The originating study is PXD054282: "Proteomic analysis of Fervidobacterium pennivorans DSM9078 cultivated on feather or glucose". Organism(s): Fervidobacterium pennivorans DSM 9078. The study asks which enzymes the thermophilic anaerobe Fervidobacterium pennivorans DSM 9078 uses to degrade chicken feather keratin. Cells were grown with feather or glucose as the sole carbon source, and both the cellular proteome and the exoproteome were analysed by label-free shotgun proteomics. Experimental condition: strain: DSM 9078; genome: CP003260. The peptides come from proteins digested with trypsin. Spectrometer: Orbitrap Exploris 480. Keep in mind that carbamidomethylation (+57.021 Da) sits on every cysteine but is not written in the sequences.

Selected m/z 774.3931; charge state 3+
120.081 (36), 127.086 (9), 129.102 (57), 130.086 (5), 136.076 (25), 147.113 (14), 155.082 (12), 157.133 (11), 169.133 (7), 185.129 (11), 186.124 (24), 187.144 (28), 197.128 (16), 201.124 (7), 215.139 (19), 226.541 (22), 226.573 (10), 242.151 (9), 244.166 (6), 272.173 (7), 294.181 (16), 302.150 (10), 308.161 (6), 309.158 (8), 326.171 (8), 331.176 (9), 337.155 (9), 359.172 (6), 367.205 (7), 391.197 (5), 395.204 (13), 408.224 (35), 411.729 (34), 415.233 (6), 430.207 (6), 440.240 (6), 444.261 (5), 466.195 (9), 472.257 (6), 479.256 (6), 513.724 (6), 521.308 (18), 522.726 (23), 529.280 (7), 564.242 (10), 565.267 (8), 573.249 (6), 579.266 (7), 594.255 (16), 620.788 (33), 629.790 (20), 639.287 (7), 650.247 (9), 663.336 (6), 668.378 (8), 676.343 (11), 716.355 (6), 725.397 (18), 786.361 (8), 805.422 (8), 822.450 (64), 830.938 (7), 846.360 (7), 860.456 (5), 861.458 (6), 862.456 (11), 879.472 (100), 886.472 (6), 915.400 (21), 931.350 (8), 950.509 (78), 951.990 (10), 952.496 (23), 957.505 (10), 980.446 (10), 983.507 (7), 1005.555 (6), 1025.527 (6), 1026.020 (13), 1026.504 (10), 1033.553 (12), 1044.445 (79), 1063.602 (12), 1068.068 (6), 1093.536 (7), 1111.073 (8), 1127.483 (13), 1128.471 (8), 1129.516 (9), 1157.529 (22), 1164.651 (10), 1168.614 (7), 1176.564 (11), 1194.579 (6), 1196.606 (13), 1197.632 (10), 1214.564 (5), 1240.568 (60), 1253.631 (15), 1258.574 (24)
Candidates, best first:
1. LSGHPM[Oxidation]FEEITIAGPGFINFK (prob. 99%)
Modified residues: oxidation on M6; Error: +0.6 ppm; Matched intensity: 68%; Bond coverage: 17 of 20; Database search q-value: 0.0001; Organism: Fervidobacterium pennivorans; Stretches of unproven order: L1-S2, G3-H4, P5-M6
Marked peaks:
- 120.08: immonium F
- 127.09: int GP-CO
- 129.10: y1-H2O
- 130.09: y1-NH3
- 147.11: y1
- 155.08: int GP
- 157.13: int IA-CO
- 185.13: int IA
- 187.14: int IT-CO
- 197.13: int IT-H2O
- 201.12: b2
- 215.14: int IT
- 242.15: int IAG
- 294.18: y2
- 302.15: int PGF
- 359.17: int GPGF
- 391.20: y3-NH3
- 395.20: b4
- 408.22: y3
- 411.73: y7(2+)
- 415.23: int PGFI
- 440.24: y8(2+)
- 513.72: b9-H2O(2+)
- 521.31: y4
- 522.73: b9(2+)
- 529.28: int PGFIN
- 579.27: b10(2+)
- 620.79: b11-H2O(2+)
- 629.79: b11(2+)
- 639.29: b6
- 650.25: int PM[Oxidation]FEE
- 668.38: y5
- 676.34: int PGFINF
- 725.40: y6
- 786.36: b7
- 805.42: y7-NH3
- 822.45: y7
- 879.47: y8
- 915.40: b8
- 950.51: y9
- 980.45: b9-CH4SO
- 1044.45: b9
- 1063.60: y10
- 1093.54: b10-CH4SO
- 1157.53: b10
- 1164.65: y11
- 1194.58: b11-CH4SO
- 1240.57: b11-H2O
- 1258.57: b11